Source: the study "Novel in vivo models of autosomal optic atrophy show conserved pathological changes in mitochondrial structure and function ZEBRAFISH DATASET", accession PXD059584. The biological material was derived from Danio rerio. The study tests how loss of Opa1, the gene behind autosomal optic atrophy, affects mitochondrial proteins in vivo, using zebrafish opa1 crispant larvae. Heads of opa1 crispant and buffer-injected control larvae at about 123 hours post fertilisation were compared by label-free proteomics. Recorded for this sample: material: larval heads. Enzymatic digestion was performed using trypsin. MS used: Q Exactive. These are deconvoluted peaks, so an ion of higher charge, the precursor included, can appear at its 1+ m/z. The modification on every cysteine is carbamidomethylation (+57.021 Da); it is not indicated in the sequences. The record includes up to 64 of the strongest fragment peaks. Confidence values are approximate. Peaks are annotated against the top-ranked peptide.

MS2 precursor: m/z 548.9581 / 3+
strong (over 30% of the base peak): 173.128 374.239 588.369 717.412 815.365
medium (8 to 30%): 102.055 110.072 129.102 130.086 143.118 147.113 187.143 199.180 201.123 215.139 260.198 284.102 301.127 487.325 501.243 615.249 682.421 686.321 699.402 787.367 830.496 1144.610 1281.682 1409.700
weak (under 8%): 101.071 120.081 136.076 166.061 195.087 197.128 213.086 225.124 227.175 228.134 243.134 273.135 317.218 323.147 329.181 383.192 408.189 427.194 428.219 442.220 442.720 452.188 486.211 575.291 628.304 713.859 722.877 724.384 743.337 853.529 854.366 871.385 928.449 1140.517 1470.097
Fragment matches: 101.071 -> imm. Q, 102.055 -> imm. E, 110.072 -> imm. H, 129.102 -> y1-H2O, 130.086 -> y1-NH3, 136.076 -> imm. Y, 147.113 -> y1, 173.128 -> a2, 187.143 -> int. TL-CO, 195.087 -> int. HG, 197.128 -> int. TL-H2O, 201.123 -> b2, 215.139 -> int. TL, 225.124 -> int. EL-H2O, 228.134 -> int. LGG, 243.134 -> int. EL, 260.198 -> y2, 273.135 -> int. YH-CO, 301.127 -> int. YH, 317.218 -> y3, 323.147 -> int. HGQ, 329.181 -> int. TLGG, 374.239 -> y4, 408.189 -> b7^2, 452.188 -> int. HGQE, 486.211 -> int. YHGQ, 487.325 -> y5, 501.243 -> b4, 588.369 -> y6, 686.321 -> b6, 699.402 -> y7-H2O, 717.412 -> y7, 722.877 -> y13^2, 787.367 -> a7, 815.365 -> b7, 830.496 -> y8, 928.449 -> b8, 1140.517 -> b10-H2O, 1144.610 -> y11, 1281.682 -> y12
Best candidate: SLYHGQELETLGGLK
Reliability: 99%
Other possibilities: none in contention
Molecular formula: C73H117N19O24 | Calculated mass: 1643.8519 Da | Error: +0.4 ppm | Explained intensity: 83% | Order taken from the database: S1-L2, G5-Q6